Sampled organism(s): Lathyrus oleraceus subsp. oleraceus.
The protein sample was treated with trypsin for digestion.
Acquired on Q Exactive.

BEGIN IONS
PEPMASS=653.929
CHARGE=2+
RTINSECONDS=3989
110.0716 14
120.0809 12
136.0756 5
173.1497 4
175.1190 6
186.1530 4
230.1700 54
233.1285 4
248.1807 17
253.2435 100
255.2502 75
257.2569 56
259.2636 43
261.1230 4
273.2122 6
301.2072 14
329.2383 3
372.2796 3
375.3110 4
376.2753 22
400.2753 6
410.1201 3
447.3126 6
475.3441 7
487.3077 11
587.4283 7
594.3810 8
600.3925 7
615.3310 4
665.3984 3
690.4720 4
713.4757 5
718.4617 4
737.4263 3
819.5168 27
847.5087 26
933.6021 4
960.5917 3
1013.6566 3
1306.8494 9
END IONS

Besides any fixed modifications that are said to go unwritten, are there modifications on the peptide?
Yes, it has a TMT 6/10/11-plex tag on the N-terminus and a TMT 6/10/11-plex tag on K8.

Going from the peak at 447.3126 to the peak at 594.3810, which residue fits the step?
It works out to 147.0684, which fits phenylalanine (F) (residue mass 147.0684).

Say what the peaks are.
120.0809: imm. F, 230.1700: tag ion, 273.2122: a1, 301.2072: b1, 372.2796: a2, 376.2753: y1, 400.2753: b2, 447.3126: y2, 487.3077: b3, 594.3810: y3, 600.3925: b4, 713.4757: b5, 1306.8494: prec

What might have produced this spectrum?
{"[TMT6plex]-AVSLIFAK[TMT6plex]": 0.99}

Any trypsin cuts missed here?
No site was missed.

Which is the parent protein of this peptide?
NADPH-dependent aldehyde reductase 1 (KIW84_040221, A0A9D4X4R2, Pisum sativum), residues 57 to 64.

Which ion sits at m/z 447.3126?
You are looking at y2 at m/z 447.3126, which corresponds to the last 2 residues (AK), charge 1+.

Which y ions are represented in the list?
y1, y2 and y3.